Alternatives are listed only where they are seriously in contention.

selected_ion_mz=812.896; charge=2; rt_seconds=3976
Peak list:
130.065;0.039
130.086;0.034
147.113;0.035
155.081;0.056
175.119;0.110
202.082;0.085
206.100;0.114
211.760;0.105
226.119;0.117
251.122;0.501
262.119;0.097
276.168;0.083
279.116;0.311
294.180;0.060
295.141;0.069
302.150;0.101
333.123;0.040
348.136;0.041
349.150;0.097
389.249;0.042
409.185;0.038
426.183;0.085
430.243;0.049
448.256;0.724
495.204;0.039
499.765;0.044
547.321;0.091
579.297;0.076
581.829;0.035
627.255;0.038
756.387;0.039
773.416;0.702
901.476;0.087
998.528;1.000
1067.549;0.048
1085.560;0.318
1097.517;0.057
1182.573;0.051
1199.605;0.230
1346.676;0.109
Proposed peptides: {"MFFNSPQPESAITR": "very high"}
Chemical formula: C72H109N19O22S
Calculated monoisotopic mass: 1623.7715 Da
Cleavages seen: 10 of 13
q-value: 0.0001
Protein: Proliferation marker protein Ki-67 (Mki67, E9PVX6)
Taxon: Mus musculus
Order not shown by the fragments: M1-F2, P8-E9, S10-A11
Matched peaks: 175.119 -> y1, 202.082 -> int(NS), 226.119 -> int(PQ), 251.122 -> a2, 262.119 -> int(FN), 276.168 -> y2, 279.116 -> b2, 349.150 -> int(FNS), 389.249 -> y3, 409.185 -> int(FFN), 426.183 -> b3, 499.765 -> y9++, 547.321 -> y5, 627.255 -> b5, 756.387 -> y7-NH3, 773.416 -> y7, 901.476 -> y8, 998.528 -> y9, 1067.549 -> y10-H2O, 1085.560 -> y10, 1182.573 -> y11-NH3, 1199.605 -> y11, 1346.676 -> y12

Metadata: Source organism: Mus musculus. The proteins had been digested by trypsin. Data were collected on Q Exactive HF.